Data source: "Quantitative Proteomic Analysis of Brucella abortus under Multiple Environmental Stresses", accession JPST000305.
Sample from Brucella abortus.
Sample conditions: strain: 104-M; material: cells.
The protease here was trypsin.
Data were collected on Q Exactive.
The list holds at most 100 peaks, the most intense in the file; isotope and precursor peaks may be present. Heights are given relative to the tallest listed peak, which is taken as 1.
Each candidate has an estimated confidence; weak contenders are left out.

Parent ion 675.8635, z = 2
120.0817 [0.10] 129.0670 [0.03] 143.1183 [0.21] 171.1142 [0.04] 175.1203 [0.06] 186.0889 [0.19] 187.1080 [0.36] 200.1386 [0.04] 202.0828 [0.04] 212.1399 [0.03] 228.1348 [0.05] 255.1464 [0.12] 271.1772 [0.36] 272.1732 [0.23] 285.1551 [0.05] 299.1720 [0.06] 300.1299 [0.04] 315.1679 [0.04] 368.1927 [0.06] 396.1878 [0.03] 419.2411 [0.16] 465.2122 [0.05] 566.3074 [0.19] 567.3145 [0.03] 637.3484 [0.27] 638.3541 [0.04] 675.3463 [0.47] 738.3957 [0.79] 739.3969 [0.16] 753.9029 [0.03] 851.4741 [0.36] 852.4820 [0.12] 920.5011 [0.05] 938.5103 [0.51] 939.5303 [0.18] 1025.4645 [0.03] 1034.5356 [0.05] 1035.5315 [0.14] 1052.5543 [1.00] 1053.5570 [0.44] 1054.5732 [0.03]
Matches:
1. AGGINSLTAFFPR (0.99)
Formula: C62H95N17O17
Monoisotopic mass: 1349.7092 Da
Explained intensity: 82%
Cleavages seen: 11 of 12
Species: Brucella abortus
Precursor neutral mass: 1349.712 Da
Identified fragments: 175.1203: y1, 272.1732: y2, 419.2411: y3, 566.3074: y4, 637.3484: y5, 738.3957: y6, 851.4741: y7, 938.5103: y8, 1052.5543: y9, 129.0670: b2, 186.0889: b3, 299.1720: b4, 255.1464: y2-NH3, 920.5011: y8-H2O, 1034.5356: y9-H2O, 1035.5315: y9-NH3, 396.1878: b5-NH3, 271.1772: a4, 143.1183: int. GI-CO, 171.1142: int. GI, 200.1386: int. IN-CO, 202.0828: int. NS, 228.1348: int. IN, 285.1551: int. GIN, 315.1679: int. INS, 120.0817: imm(F), 567.3145: y4 isotope, 638.3541: y5 isotope, 739.3969: y6 isotope, 852.4820: y7 isotope, 1053.5570: y9 isotope